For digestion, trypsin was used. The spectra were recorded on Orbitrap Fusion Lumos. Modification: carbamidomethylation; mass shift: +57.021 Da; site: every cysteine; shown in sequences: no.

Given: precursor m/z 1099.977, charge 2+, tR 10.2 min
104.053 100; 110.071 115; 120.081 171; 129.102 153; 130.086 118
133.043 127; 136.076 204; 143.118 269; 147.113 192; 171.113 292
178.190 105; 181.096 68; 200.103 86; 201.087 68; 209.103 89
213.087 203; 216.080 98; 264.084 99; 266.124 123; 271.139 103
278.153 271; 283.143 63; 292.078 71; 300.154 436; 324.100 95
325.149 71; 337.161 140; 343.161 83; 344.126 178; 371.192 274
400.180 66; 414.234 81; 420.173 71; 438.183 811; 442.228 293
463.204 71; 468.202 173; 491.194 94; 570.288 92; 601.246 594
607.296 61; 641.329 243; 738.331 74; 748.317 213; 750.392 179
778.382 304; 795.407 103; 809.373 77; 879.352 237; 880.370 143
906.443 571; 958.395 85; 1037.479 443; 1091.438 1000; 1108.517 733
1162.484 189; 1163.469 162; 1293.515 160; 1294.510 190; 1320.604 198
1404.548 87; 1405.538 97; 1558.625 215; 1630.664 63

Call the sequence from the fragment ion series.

Since the precursor at m/z 1099.977 has charge 2+, its neutral mass is 2197.939 Da.

y ladder from the C-terminus, baseline water + proton = 19.018:
y1 147.113: +128.095 = K
y2 278.153: +131.040 = M
y3 438.183: +160.030 = C(+57.02)
y4 601.246: +163.063 = Y
y5 748.317: +147.071 = F
y6 879.352: +131.035 = M
y8 1091.438: +212.086 = maybe D + P; order not shown
y10 1293.515: +202.077 = maybe A + M, or D + S, or T + T; order not shown
y12 1558.625: +265.110 = maybe H + Q; order not shown
Between the last y ion and the whole peptide (MH+): 640.32 = a gap that this step does not resolve

b ladder from the N-terminus, baseline proton = 1.007:
b2 171.113: +170.106 = maybe A + V, or G + L/I; order not shown
b3 300.154: +129.041 = E
b4 371.192: +71.038 = A
b5 442.228: +71.036 = A
b6 570.288: +128.060 = Q
b7 641.329: +71.041 = A
b8 778.382: +137.053 = H
b9 906.443: +128.061 = Q
b10 1037.479: +131.036 = M
b11 1108.517: +71.038 = A
b13 1320.604: +212.087 = maybe D + P; order not shown

Combined: [gap 170.106]EAAQAHQMA[gap 212.087]MFYCMK. These steps give only the mass of each gap.

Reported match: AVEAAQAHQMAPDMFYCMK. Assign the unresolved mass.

AV weighs 170.106, for the gap of 170.106.
PD weighs 212.080, for the gap of 212.087.
The peptide's calculated mass is 2197.942 Da.

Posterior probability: 0.99
Labelled peaks: y1 +K = 147.11, y2 +M = 278.15, y3 +C = 438.18, y4 +Y = 601.25, y5 +F = 748.32, y6 +M = 879.35, y8 +PD = 1091.44, y10 +MA = 1293.52, y12 +HQ = 1558.63, b2 +AV = 171.11, b3 +E = 300.15, b4 +A = 371.19, b5 +A = 442.23, b6 +Q = 570.29, b7 +A = 641.33, b8 +H = 778.38, b9 +Q = 906.44, b10 +M = 1037.48, b11 +A = 1108.52, b13 +PD = 1320.60, y1-H2O = 129.10, y1-NH3 = 130.09, y3-H2O = 420.17, y11-NH3 = 1404.55, a2 = 143.12, a5 = 414.23, a8 = 750.39, internal-AQ = 200.10, internal-EA = 201.09, internal-AH = 209.10, internal-PD = 213.09, internal-CM-CO = 264.08, internal-HQ = 266.12, internal-AAQ = 271.14, internal-CM = 292.08, internal-YC = 324.10, internal-QAH = 337.16, internal-PDM = 344.13, internal-EAAQ = 400.18, internal-AHQM = 468.20, internal-PDMF = 491.19, Imm-M = 104.05, Imm-H = 110.07, Imm-F = 120.08, Imm-C(cam) = 133.04, Imm-Y = 136.08, y10 isotope = 1294.51